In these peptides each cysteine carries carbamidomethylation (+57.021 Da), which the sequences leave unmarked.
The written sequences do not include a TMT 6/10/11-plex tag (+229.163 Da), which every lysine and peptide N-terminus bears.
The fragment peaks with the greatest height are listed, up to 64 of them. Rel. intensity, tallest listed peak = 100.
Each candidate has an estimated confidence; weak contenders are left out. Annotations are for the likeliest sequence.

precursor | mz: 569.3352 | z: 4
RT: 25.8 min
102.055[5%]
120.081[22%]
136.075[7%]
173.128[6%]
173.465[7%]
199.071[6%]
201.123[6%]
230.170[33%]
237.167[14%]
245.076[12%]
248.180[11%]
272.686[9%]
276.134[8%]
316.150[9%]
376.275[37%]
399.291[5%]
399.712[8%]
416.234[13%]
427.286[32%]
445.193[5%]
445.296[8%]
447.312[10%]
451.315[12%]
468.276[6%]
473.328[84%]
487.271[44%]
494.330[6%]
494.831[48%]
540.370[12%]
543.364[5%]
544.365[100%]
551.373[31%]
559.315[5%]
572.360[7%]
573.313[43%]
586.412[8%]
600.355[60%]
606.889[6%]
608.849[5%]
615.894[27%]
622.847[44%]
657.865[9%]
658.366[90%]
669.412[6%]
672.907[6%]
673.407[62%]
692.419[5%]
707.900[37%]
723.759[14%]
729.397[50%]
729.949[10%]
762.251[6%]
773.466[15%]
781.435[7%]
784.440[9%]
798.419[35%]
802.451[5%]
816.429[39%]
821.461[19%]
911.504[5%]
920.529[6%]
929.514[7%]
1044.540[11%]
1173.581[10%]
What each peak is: 376.275 (y1+ +K); 447.312 (y2+ +A); 544.365 (y3+ +P); 272.686 (y3++); 451.315 (y4++ +K); 494.831 (y5++ +S); 551.373 (y6++ +L); 615.894 (y7++ +E); 673.407 (y8++ +D); 729.949 (y9++ +L); 773.466 (y10++ +S); 416.234 (b2+ +AD); 487.271 (b3+ +A); 600.355 (b4+ +I); 729.397 (b5+ +E); 816.429 (b6+ +S); 929.514 (b7+ +L); 1044.540 (b8+ +D); 1173.581 (b9+ +E); 606.889 (y7-H2O++); 798.419 (b6-H2O+); 911.504 (b7-H2O+); 572.360 (a4+); 173.128 (internal-SL-CO); 201.123 (internal-SL); 245.076 (internal-DE); 316.150 (internal-SLD); 427.286 (internal-SK-H2O); 445.193 (internal-ESLD); 445.296 (internal-SK); 102.055 (Imm-E); 230.170 (intact tag)
Peptide: ADAIESLDELSKPAK
Match confidence: 99%
Monoisotopic mass: 2273.3087 Da; Mass error: +1.3 ppm; Explained intensity: 59%; Protein match: Phosphatidate cytidylyltransferase (CTHT_0064720, G0SG19); Measured neutral mass: 2273.312 Da; Residues whose order the peaks leave open: A1-D2

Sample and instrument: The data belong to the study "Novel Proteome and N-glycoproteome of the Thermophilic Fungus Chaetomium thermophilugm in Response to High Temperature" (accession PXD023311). Sample species: Thermochaetoides thermophila. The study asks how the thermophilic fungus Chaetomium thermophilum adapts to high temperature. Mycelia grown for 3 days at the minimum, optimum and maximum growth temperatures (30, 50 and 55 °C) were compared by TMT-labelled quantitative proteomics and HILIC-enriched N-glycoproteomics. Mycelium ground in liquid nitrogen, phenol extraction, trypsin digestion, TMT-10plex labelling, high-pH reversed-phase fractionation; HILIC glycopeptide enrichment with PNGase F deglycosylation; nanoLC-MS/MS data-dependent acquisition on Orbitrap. Experimental condition: strain: CGMCC 3.17990; material: mycelium; medium: CCM medium; time: 3 days growth; temperature: 30, 50 and 55 °C mixed in one TMT set; fraction: 15. Digested with trypsin. Data were collected with HCD fragmentation on Q Exactive Plus.